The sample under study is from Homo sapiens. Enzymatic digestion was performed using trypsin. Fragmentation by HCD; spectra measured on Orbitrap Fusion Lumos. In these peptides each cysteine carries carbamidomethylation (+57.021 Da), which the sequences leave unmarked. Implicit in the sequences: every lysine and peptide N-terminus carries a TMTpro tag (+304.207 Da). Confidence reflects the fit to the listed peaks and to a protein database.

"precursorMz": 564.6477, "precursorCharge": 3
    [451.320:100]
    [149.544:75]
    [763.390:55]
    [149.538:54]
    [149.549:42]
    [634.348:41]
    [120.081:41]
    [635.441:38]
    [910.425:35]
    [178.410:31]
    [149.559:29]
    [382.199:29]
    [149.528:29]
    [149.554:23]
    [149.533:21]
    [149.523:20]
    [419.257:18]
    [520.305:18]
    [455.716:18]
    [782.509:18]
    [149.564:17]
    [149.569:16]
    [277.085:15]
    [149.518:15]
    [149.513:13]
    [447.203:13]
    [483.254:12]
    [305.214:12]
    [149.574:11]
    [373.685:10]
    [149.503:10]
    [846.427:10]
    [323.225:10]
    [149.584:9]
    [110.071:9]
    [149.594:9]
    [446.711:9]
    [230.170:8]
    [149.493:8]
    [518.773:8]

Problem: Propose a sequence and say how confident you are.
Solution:
1. NTNEM(ox)FAIK	very strong

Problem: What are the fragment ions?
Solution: 120.08 [imm(F)] | 305.21 [intact tag] | 419.26 [b1] | 451.32 [y1] | 520.31 [b2] | 634.35 [b3] | 635.44 [y3] | 763.39 [b4] | 782.51 [y4] | 846.43 [b5-CH4SO] | 910.43 [b5]